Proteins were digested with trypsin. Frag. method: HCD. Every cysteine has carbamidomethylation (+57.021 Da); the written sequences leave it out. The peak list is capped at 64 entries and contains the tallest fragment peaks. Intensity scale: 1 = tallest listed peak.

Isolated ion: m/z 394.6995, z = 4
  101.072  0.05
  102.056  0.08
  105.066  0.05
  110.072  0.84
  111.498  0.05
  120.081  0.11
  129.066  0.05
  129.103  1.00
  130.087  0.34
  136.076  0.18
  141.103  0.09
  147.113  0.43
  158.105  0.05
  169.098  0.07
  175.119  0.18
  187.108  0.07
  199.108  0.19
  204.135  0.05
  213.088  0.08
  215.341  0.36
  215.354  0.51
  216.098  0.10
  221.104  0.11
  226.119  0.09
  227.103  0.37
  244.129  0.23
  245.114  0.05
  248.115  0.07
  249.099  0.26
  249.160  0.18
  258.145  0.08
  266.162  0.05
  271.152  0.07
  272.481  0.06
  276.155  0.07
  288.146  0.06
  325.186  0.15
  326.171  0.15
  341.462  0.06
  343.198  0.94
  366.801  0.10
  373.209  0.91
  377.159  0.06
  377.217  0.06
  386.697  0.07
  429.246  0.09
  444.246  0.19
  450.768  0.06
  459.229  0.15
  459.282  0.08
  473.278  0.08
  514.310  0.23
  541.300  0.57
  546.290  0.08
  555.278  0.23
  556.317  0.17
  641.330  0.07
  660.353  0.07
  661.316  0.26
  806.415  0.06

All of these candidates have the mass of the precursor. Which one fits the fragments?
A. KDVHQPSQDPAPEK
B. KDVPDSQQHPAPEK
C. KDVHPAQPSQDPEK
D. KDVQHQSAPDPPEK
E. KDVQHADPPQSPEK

Choice B, KDVPDSQQHPAPEK. Tally of matched b and y ions: 9 for A, 11 for B, 6 for C, 6 for D and 6 for E.

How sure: firm
Peak labels: 147.113 = y1 | 276.155 = y2 | 373.209 = y3 | 187.108 = y3++ | 444.246 = y4 | 541.300 = y5 | 271.152 = y5++ | 806.415 = y7 | 244.129 = b2 | 343.198 = b3 | 555.278 = b5 | 129.103 = y1-H2O | 130.087 = y1-NH3 | 258.145 = y2-H2O | 660.353 = y6-H2O | 459.229 = y8-NH3++ | 226.119 = b2-H2O | 227.103 = b2-NH3 | 325.186 = b3-H2O | 326.171 = b3-NH3 | 141.103 = PA-CO internal | 169.098 = PA internal | 213.088 = PD internal | 216.098 = SQ internal | 101.072 = imm(Q) | 102.056 = imm(E) | 110.072 = imm(H)